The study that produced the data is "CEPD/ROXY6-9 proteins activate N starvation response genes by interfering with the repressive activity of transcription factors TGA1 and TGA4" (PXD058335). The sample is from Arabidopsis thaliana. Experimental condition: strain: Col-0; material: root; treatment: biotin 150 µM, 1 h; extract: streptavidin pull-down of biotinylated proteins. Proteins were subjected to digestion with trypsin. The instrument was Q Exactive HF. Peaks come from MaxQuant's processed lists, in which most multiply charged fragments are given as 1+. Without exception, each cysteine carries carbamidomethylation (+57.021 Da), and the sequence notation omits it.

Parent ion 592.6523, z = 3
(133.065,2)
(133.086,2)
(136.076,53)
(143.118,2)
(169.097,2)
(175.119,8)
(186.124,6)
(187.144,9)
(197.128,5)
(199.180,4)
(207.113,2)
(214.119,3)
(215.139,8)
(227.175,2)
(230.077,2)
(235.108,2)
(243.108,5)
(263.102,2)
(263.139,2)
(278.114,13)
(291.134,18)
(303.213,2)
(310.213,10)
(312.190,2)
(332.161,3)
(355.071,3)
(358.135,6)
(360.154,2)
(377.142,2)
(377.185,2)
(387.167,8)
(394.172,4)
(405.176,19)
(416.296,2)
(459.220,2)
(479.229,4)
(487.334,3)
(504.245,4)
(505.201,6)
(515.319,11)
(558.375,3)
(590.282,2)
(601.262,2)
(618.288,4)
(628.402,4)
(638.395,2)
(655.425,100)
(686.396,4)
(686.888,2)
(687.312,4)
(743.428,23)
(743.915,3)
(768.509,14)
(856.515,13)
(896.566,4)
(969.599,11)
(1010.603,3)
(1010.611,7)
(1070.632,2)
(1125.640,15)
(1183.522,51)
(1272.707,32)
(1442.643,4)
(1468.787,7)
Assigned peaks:
175.12  y1
303.21  y2
416.30  y3
487.33  y4
558.38  y5
655.43  y6
768.51  y7
896.57  y8
1010.61  y9
1125.64  y10
1272.71  y11
686.40  y12^2
291.13  b2
405.18  b3
504.25  b4
638.40  y6-NH3
1468.79  y13-NH3
387.17  b3-H2O
263.14  a2
377.19  a3
169.10  internal PA
186.12  internal NV-CO
214.12  internal NV
230.08  internal DN
235.11  internal FD-CO
243.11  internal NQ
263.10  internal FD
278.11  internal YN
358.14  internal DNQ
505.20  internal FDNQ
136.08  imm(Y)
Match: [+27.9949]-VYNVFDNQLPAALKR
Confidence: fair
Precursor neutral mass: 1774.935 Da